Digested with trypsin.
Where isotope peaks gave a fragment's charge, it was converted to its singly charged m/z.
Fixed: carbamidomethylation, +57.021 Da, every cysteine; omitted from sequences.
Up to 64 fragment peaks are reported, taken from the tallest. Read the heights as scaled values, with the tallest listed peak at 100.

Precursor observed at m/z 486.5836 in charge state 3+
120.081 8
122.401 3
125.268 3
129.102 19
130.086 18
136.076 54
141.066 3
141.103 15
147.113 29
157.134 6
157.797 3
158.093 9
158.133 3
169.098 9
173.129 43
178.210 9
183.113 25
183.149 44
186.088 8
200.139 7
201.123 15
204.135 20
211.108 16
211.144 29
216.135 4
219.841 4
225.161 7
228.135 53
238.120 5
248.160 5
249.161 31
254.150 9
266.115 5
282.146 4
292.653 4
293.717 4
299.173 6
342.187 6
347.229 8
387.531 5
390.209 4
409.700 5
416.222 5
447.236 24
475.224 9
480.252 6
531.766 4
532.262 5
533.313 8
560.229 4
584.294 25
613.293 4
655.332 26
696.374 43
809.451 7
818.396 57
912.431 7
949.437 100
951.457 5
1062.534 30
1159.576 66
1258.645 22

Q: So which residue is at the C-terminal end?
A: Residue: lysine (K).

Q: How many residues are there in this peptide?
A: 13 residues long.

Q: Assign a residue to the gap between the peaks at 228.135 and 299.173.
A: The two peaks differ by 71.038; this matches alanine (A), residue mass 71.037.

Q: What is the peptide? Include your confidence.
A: LNAPLMYAHGWGK (very high)

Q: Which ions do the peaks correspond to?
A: 129.102 is y1-H2O, 130.086 is y1-NH3, 136.076 is Y immonium, 141.103 is int(AP-CO), 147.113 is y1, 158.093 is int(NA-CO), 169.098 is int(AP), 183.149 is int(PL-CO), 186.088 is int(NA), 200.139 is a2, 204.135 is y2, 211.108 is b2-NH3, 211.144 is int(PL), 228.135 is b2, 282.146 is b3-NH3, 292.653 is y5^2+, 299.173 is b3, 342.187 is int(PLM), 390.209 is y3, 409.700 is y7^2+, 447.236 is y4, 475.224 is y8^2+, 531.766 is y9^2+, 584.294 is y5, 655.332 is y6, 818.396 is y7, 949.437 is y8, 1062.534 is y9, 1159.576 is y10

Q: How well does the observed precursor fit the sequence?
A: Theory gives m/z 486.5835; the error is then +0.3 ppm.